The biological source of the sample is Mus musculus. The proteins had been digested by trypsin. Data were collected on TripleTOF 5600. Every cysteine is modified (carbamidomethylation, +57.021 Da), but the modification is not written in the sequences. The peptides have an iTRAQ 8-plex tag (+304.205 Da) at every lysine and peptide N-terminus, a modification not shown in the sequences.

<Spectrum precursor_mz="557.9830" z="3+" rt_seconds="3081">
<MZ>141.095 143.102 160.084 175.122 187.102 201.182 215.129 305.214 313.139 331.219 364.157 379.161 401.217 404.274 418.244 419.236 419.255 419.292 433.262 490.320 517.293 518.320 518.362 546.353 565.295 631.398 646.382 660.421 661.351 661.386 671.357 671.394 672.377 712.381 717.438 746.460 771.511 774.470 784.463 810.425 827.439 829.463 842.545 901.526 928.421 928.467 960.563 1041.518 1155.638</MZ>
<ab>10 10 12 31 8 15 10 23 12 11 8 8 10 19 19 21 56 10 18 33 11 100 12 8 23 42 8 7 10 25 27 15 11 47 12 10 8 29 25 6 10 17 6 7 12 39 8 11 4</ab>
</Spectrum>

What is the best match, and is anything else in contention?
1. NVLITDFFGSVR [0.99]

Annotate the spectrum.
175.122 (y1); 418.244 (y4); 712.381 (y6); 928.467 (y8); 1041.518 (y9); 419.255 (b1); 518.320 (b2); 631.398 (b3); 960.563 (b6); 401.217 (y4-NH3); 490.320 (a2); 305.214 (tag ion)

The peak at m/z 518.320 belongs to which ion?
The signal at m/z 518.320 corresponds to b2, namely the first 2 residues (NV), charge 1+.

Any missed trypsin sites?
None present.

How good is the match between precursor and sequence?
The theoretical value, m/z 557.9839, yields a relative error of -1.6 ppm.